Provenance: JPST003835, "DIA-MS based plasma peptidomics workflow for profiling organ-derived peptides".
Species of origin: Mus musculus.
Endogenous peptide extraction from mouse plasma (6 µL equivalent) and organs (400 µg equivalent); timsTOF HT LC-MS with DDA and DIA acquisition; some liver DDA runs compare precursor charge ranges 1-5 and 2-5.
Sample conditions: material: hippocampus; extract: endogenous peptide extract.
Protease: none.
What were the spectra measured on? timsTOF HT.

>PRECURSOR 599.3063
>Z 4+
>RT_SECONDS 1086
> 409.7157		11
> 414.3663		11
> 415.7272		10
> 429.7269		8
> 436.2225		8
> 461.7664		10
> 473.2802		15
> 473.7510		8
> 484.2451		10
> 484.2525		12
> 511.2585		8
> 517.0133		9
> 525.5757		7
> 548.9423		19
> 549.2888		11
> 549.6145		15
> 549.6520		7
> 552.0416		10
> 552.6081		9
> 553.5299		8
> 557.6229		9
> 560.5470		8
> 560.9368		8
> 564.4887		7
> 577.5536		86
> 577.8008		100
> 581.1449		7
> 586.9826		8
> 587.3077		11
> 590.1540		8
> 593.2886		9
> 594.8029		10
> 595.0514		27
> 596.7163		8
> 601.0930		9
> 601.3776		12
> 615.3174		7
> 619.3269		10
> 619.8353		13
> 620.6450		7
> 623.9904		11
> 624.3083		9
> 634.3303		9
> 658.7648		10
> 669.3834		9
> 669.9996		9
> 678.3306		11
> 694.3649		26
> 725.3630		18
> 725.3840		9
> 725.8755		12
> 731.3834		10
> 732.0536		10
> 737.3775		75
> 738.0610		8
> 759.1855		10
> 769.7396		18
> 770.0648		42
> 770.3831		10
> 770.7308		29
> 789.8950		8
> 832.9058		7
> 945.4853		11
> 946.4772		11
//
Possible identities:
1. SPEFRISGAPDKYESEKQRLG - fairly confident
Mass error: -0.6 ppm
From protein: Myelin-associated glycoprotein (Mag, P20917)
Peak annotations: 473.2802 [y4] | 473.7510 [y8++] | 594.8029 [prec-H2O++++] | 595.0514 [prec-NH3++++] | 601.3776 [y5] | 619.3269 [y10++] | 634.3303 [b12-H2O++] | 694.3649 [y18+++] | 725.3630 [y12++] | 737.3775 [y19+++] | 769.7396 [y20+++] | 832.9058 [b15++] | 945.4853 [b9] | 946.4772 [y8]